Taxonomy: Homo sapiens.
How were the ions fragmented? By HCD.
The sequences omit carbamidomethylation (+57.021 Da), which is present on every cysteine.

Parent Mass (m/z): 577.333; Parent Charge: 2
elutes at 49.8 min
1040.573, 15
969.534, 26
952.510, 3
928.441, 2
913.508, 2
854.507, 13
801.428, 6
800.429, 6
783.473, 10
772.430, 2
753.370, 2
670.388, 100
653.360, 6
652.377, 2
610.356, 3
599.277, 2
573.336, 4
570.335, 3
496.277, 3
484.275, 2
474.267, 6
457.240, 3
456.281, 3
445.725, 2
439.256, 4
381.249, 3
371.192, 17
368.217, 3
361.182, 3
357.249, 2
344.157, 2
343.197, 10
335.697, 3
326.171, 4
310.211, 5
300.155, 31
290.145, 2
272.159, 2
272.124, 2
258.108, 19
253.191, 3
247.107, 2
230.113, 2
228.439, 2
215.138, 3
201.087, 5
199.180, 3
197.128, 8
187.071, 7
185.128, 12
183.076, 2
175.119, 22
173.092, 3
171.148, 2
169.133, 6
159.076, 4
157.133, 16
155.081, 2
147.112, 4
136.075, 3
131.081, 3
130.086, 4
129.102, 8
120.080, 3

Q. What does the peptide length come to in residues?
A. 11 residues.

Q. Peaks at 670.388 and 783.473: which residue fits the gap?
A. The step is 113.085; leucine or isoleucine (L/I) has residue mass 113.084 and matches it.

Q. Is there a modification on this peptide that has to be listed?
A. None.

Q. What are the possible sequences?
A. IADALPVLADR (99%)

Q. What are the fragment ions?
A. 175.119 (y1) | 290.145 (y2) | 361.182 (y3) | 474.267 (y4) | 573.336 (y5) | 670.388 (y6) | 335.697 (y6++) | 783.473 (y7) | 854.507 (y8) | 969.534 (y9) | 1040.573 (y10) | 185.128 (b2) | 300.155 (b3) | 371.192 (b4) | 484.275 (b5) | 344.157 (y3-NH3) | 457.240 (y4-NH3) | 652.377 (y6-H2O) | 653.360 (y6-NH3) | 952.510 (y9-NH3) | 157.133 (a2) | 272.159 (a3) | 343.197 (a4) | 456.281 (a5) | 159.076 (AD-CO internal) | 169.133 (PV-CO internal) | 187.071 (AD internal) | 197.128 (PV internal) | 258.108 (ADA internal) | 310.211 (LPV internal) | 381.249 (ALPV internal) | 496.277 (PVLAD internal)

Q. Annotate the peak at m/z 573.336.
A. The peak at m/z 573.336 belongs to y5, i.e. the last 5 residues (VLADR), charge 1+.